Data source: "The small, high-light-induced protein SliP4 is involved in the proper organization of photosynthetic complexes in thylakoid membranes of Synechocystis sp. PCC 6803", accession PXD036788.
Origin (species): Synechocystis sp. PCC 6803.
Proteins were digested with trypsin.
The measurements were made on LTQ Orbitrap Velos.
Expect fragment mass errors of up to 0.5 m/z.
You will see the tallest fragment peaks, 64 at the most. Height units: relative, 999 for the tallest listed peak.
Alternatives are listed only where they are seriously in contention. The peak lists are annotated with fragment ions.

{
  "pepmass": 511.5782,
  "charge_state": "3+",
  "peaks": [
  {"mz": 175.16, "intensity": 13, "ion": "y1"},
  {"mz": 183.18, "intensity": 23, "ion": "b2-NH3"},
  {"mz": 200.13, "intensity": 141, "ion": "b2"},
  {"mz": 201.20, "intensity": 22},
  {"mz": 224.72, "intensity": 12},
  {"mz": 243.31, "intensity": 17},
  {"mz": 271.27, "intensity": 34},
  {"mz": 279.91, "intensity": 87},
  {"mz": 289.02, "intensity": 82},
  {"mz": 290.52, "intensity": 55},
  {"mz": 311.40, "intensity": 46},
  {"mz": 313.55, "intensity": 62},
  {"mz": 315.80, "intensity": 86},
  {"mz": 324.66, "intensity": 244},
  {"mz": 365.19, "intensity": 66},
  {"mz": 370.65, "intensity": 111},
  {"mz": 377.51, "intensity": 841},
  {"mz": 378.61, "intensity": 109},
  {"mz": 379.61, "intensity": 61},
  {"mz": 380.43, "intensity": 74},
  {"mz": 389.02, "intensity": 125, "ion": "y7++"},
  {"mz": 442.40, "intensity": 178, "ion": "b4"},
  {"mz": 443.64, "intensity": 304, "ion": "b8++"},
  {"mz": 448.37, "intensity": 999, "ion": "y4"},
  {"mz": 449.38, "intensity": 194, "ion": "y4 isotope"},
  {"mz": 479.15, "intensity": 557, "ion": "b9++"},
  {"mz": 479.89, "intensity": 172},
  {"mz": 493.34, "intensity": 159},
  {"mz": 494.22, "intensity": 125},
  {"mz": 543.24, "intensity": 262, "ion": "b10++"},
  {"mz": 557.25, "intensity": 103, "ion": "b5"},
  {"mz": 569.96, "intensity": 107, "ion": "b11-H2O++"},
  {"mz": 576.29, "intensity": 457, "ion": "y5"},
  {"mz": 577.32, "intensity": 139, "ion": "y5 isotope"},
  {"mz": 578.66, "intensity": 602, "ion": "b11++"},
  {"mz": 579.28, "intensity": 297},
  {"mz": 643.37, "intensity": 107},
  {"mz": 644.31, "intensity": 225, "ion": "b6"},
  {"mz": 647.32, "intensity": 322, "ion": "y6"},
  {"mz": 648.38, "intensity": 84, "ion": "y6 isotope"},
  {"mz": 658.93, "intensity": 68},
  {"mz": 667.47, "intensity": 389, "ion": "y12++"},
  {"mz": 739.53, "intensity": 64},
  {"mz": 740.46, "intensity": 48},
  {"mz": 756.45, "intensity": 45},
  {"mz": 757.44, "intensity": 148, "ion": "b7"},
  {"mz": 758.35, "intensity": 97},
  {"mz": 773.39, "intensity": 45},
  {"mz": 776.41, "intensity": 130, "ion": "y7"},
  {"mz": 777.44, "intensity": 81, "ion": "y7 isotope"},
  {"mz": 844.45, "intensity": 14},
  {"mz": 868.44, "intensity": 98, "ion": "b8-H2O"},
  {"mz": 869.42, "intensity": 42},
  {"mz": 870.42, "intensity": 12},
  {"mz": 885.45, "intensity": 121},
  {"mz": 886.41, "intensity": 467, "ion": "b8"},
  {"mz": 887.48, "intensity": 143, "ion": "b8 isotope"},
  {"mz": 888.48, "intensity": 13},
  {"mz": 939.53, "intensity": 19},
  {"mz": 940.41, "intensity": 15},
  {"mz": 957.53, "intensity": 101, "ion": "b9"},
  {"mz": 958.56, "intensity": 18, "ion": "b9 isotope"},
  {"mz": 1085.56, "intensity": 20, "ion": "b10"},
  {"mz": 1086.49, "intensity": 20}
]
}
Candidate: AQLEN(deam)SLEAQASDR
Confidence: secure
Matched intensity: 65%; Backbone bonds with an ion: 10 of 13; Organism: Synechocystis sp.; Precursor neutral mass: 1531.713 Da; Residues whose order the peaks leave open: A1-Q2, L3-E4, S12-D13